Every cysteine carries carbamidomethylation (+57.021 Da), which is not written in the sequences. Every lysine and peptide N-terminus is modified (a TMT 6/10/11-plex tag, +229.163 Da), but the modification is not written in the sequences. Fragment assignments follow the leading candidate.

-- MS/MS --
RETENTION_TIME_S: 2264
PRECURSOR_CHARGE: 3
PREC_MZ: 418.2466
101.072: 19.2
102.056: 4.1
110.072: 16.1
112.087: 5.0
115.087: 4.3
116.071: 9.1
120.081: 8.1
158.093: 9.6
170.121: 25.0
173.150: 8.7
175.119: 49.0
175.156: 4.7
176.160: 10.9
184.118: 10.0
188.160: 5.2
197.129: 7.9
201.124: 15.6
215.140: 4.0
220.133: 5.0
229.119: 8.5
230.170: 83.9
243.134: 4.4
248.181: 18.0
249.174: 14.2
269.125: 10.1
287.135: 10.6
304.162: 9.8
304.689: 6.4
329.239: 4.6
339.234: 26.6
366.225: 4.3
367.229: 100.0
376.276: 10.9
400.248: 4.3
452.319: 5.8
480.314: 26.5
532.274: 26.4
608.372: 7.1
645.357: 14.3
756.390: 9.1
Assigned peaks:
101.072  Q immonium
102.056  E immonium
110.072  H immonium
112.087  R-NH3 immonium
158.093  y1-NH3
175.119  y1
184.118  b1²⁺
201.124  int(ID-CO)
215.140  int(IE-CO)
229.119  int(ID)
230.170  whole tag
243.134  int(IE)
287.135  y2-NH3
304.162  y2
304.689  b3²⁺
339.234  a1
367.229  b1
452.319  a2
480.314  b2
532.274  y4
608.372  b3
645.357  y5
756.390  y6-NH3
Top candidate: HLQIDIER
Confidence in the match: 99%
Modifications: only the fixed ones; Chemical formula: C52[13C]4H94N15[15N]O16; Calculated monoisotopic mass: 1251.7138 Da; Share of listed intensity explained: 75%; Bond coverage: 6 of 7; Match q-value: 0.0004; Precursor neutral mass: 1251.718 Da

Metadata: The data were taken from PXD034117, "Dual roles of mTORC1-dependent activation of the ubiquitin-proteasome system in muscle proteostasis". The sample is from Mus musculus. Conditions of this sample: material: skeletal muscle. The protease here was trypsin. Spectrometer: Q Exactive HF.